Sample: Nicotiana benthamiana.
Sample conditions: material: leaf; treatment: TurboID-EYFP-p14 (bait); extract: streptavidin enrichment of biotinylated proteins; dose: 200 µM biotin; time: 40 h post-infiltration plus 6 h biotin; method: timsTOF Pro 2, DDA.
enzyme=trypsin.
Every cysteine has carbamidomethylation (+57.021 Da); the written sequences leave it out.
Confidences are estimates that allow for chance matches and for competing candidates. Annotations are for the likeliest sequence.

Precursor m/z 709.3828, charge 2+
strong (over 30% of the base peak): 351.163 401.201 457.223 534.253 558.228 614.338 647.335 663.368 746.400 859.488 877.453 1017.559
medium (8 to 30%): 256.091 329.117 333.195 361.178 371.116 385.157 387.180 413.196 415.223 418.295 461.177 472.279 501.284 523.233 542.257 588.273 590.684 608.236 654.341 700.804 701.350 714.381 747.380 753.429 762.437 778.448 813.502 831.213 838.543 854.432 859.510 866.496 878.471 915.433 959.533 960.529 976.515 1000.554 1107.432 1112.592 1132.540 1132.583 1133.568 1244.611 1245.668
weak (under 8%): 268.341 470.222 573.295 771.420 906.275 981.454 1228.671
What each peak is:
401.20 b4
534.25 y5
614.34 y12-H2O++
647.34 y6
654.34 b7-H2O
746.40 y7
771.42 b8
859.49 y8
866.50 b9-H2O
960.53 y9
1017.56 y10
1132.58 y11
1245.67 y12
Peptide call: TALDGTLVIDSANK (0.99)
Mods: none; Formula: C60H104N16O23; Theoretical neutral mass: 1416.7460 Da; Mass error: +3.5 ppm; Explained intensity: 37%; Bond coverage: 8 of 13; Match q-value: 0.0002; From protein: Outer envelope pore protein 24, chloroplastic-like (LOC104210981, A0A1U7V8Y4); Location: 97-110; Order not fixed by the main ion series: T1-A2, D10-K14